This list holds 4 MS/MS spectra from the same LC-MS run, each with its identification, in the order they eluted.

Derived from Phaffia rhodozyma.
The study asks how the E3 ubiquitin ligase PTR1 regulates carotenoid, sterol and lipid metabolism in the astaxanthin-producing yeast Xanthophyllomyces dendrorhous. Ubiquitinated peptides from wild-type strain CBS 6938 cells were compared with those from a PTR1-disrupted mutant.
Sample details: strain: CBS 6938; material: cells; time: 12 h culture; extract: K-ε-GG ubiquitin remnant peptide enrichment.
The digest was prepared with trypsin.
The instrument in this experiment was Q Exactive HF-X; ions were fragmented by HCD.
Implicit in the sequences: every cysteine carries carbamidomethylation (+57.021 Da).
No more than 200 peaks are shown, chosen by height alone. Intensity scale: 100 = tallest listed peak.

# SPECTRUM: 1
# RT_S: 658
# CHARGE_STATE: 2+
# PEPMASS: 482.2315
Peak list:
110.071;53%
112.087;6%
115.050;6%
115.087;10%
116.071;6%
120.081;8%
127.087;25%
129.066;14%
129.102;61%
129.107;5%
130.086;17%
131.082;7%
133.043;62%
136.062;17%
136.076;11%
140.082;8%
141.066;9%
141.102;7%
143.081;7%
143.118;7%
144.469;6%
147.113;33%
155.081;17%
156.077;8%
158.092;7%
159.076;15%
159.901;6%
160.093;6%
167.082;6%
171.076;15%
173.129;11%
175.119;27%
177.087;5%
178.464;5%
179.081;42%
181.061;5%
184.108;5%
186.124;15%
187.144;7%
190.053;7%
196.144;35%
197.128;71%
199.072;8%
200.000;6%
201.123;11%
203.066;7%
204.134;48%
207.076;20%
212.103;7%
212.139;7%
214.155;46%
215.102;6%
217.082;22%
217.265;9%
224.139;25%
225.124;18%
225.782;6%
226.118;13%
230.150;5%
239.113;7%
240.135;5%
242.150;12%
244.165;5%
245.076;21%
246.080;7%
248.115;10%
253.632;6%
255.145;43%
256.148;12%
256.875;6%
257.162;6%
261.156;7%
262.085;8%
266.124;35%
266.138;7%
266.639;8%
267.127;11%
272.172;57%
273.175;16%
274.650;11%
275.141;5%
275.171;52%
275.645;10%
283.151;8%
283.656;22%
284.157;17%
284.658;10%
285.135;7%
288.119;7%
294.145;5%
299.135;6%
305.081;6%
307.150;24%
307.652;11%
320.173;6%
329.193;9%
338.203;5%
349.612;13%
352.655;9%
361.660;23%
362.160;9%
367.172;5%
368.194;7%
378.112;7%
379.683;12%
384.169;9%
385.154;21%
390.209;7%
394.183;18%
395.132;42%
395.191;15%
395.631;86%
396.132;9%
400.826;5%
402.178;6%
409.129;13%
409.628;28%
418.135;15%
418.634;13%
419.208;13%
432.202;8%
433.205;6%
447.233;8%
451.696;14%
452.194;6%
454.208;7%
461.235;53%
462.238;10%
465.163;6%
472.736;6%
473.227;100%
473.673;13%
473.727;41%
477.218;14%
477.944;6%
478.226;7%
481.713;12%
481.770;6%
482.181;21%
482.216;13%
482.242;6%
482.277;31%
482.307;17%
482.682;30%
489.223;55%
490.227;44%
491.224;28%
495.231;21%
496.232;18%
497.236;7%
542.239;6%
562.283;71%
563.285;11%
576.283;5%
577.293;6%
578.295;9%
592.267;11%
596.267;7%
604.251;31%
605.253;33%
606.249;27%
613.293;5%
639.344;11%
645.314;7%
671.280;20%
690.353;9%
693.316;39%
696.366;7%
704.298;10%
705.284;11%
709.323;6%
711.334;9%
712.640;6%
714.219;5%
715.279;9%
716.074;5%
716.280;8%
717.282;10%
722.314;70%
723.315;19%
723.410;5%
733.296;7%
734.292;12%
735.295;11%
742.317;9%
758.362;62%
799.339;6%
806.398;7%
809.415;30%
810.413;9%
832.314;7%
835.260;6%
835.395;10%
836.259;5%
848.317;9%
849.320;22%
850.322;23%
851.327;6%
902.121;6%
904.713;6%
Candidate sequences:
#1 QLCTGEAGK (99%)
Peak labels:
ion	m/z
y1 +K	147.11
y2 +G	204.13
y3 +A	275.17
y5 +GE	461.24
y6 +T	562.28
y7 +C	722.31
y7^2+	361.66
y8 +L	835.40
b2 +QL	242.15
b3 +C	402.18
y1-H2O	129.10
y1-NH3	130.09
y2-H2O	186.12
y3-H2O	257.16
y7-H2O	704.30
y7-NH3	705.28
y7-H2O^2+	352.66
b2-H2O	224.14
b2-NH3	225.12
b3-H2O	384.17
b3-NH3	385.15
b5-H2O	542.24
b6-H2O	671.28
b7-H2O	742.32
b8-H2O	799.34
a2	214.16
parent-H2O^2+	473.23
int TGE	288.12
imm C(cam)	133.04
y7^2+ isotope	362.16
y5 isotope	462.24
parent-H2O^2+ isotope	473.73
y6 isotope	563.29
y7 isotope	723.32
Looks chimeric with: GAHQTVDEDGCPR [z=3] - b2 129.07, y1 175.12, b3 266.12, y2 272.17, b4 394.18, y3 432.20, y4 489.22, b5 495.23, y5 604.25, b7 709.32, y6 733.30, y7 848.32

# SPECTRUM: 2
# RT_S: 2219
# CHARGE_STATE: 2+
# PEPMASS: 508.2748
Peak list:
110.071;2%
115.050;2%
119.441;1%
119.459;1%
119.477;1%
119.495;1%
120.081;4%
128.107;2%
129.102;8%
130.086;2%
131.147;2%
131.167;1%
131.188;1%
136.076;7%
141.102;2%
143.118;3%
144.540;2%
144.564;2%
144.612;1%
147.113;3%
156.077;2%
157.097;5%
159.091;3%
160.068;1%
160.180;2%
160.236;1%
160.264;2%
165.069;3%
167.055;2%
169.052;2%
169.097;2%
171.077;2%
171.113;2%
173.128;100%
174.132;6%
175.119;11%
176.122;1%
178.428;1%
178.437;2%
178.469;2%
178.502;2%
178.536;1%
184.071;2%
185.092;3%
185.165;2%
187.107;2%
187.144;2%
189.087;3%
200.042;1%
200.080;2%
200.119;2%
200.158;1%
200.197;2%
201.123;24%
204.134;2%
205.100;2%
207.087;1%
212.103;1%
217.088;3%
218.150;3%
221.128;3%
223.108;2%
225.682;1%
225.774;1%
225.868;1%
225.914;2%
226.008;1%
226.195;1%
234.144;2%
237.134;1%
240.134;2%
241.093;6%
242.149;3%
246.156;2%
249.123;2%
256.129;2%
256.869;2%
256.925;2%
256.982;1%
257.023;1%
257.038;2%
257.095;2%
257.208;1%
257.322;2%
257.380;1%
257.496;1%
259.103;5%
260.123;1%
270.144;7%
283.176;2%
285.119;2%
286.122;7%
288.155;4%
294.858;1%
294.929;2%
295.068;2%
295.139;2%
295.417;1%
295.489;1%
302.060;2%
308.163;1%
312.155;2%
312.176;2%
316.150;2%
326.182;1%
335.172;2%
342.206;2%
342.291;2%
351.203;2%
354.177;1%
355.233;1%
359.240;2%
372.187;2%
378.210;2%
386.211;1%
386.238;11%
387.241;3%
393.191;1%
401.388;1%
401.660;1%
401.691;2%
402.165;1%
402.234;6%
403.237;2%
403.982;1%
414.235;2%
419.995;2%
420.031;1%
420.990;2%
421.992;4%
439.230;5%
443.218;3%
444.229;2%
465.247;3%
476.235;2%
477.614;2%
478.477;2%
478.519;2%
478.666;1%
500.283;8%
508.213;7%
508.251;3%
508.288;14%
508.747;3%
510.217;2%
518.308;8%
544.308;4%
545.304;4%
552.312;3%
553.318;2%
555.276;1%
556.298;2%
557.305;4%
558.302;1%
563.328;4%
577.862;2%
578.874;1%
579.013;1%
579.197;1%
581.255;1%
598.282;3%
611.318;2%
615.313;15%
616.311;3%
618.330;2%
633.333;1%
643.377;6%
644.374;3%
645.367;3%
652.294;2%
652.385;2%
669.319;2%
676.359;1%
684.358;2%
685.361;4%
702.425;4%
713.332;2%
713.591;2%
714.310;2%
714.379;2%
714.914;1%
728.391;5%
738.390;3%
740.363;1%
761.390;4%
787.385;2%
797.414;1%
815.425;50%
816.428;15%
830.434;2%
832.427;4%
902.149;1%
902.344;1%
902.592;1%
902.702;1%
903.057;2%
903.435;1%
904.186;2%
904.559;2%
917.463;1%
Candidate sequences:
#1 SISLDNPAAK (99%)
Peak labels:
ion	m/z
y1 +K	147.11
y2 +A	218.15
y4 +PA	386.24
y5 +N	500.28
y6 +D	615.31
y7 +L	728.39
y8 +S	815.43
b2 +SI	201.12
b3 +S	288.16
y1-H2O	129.10
y1-NH3	130.09
y6-NH3	598.28
y8-H2O	797.41
b3-H2O	270.14
a2	173.13
int PA-CO	141.10
int PA	169.10
int NP	212.10
int PAA	240.13
int SLD	316.15
int NPAA	354.18
a2 isotope	174.13
y4 isotope	387.24
y6 isotope	616.31
y8 isotope	816.43

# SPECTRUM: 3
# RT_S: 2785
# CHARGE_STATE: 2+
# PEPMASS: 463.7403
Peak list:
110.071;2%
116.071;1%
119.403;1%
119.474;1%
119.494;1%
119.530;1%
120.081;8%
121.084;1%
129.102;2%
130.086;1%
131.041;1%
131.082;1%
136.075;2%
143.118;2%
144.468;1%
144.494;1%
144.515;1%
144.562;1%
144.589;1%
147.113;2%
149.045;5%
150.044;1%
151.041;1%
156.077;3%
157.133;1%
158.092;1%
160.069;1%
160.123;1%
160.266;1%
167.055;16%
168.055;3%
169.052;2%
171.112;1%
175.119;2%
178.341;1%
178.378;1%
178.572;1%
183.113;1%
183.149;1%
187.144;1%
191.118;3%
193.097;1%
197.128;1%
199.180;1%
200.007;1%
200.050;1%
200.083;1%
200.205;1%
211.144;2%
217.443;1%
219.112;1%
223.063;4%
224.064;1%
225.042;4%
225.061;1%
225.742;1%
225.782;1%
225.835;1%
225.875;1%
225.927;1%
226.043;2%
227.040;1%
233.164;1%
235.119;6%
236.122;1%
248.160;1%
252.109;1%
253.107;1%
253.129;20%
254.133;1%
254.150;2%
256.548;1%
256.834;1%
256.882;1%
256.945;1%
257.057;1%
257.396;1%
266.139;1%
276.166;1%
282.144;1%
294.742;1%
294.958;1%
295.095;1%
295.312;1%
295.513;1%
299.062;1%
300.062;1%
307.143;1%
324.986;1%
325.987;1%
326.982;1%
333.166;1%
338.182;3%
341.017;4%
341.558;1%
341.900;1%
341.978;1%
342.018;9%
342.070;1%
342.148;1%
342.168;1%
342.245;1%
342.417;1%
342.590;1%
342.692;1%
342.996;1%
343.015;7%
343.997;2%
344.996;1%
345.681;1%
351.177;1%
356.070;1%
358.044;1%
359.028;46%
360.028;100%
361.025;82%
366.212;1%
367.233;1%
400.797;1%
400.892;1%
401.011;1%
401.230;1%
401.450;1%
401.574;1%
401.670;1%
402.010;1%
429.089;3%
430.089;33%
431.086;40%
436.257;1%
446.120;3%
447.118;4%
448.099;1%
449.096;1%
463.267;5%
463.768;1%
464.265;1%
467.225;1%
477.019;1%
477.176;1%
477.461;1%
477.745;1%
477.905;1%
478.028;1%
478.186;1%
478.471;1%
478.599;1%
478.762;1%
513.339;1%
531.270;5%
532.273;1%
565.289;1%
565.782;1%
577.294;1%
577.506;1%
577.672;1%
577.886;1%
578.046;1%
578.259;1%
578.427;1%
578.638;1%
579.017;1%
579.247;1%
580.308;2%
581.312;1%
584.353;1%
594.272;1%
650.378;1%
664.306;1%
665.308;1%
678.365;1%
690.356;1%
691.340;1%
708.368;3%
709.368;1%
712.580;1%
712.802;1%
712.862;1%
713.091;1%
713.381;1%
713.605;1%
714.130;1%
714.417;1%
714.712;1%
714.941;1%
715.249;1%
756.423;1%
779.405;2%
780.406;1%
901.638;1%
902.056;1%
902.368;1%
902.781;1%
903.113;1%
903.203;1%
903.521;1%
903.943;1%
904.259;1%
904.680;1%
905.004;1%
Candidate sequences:
#1 FAQLEYR (90%)
Peak labels:
ion	m/z
y1 +R	175.12
y2 +Y	338.18
y3 +E	467.23
y4 +L	580.31
y5 +Q	708.37
y6 +A	779.41
b2 +FA	219.11
y1-NH3	158.09
y4-NH3^2+	282.14
y5-H2O	690.36
y5-NH3	691.34
y5-H2O^2+	345.68
a2	191.12
imm F	120.08
imm Y	136.08
imm F isotope	121.08
y4 isotope	581.31
y5 isotope	709.37
y6 isotope	780.41

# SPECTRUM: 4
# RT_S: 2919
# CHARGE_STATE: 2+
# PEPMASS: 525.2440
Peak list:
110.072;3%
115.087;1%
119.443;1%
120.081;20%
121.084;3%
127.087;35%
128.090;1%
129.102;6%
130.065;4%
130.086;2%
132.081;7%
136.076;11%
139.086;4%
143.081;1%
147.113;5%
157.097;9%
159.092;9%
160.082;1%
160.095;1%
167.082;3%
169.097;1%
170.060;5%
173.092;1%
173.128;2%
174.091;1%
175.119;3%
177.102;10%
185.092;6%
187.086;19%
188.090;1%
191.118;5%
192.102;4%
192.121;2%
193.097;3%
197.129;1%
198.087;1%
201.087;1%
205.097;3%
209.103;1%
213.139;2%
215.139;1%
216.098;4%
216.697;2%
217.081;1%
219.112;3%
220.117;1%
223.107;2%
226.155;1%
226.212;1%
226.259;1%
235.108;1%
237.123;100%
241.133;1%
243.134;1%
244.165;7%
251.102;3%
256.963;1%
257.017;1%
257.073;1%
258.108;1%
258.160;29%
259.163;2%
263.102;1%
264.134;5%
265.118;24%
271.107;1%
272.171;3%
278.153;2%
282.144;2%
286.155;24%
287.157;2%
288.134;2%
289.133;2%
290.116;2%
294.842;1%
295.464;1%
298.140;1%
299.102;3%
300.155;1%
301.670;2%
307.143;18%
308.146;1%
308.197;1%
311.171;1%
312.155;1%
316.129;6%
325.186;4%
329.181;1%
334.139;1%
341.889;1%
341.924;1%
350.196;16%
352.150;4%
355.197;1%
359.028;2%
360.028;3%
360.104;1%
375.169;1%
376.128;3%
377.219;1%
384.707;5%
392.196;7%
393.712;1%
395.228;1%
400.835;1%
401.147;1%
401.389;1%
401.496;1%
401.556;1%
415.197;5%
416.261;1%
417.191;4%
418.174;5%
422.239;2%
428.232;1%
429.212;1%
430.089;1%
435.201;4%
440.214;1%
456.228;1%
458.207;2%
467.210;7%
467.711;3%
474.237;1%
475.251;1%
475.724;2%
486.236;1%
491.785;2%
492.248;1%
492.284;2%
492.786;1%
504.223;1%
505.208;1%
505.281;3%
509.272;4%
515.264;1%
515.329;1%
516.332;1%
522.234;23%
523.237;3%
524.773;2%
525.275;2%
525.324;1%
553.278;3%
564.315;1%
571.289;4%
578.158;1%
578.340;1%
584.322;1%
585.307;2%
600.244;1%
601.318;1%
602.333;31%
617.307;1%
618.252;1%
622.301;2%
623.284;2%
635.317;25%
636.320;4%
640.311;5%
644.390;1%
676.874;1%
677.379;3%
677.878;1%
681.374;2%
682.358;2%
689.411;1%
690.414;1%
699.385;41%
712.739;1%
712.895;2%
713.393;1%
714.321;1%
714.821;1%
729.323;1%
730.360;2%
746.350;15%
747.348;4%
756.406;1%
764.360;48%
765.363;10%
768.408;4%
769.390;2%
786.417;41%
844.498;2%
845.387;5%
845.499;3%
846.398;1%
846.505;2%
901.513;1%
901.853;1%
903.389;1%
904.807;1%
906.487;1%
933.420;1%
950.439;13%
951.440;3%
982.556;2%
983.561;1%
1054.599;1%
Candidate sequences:
#1 GFDEDLEPK (90%)
Peak labels:
ion	m/z
y1 +K	147.11
y2 +P	244.17
y5 +DLE	601.32
y6 +E	730.36
y7 +D	845.39
b2 +GF	205.10
y1-H2O	129.10
y1-NH3	130.09
y2-H2O	226.16
y3-H2O	355.20
b2-H2O	187.09
a2	177.10
imm F	120.08
imm F isotope	121.08
b2-H2O isotope	188.09
Looks chimeric with: VWELSQCK [z=2] - b2 286.16, y2 307.14, b3 415.20, y3 435.20, y4 522.23, y5 635.32, y6 764.36, y7 950.44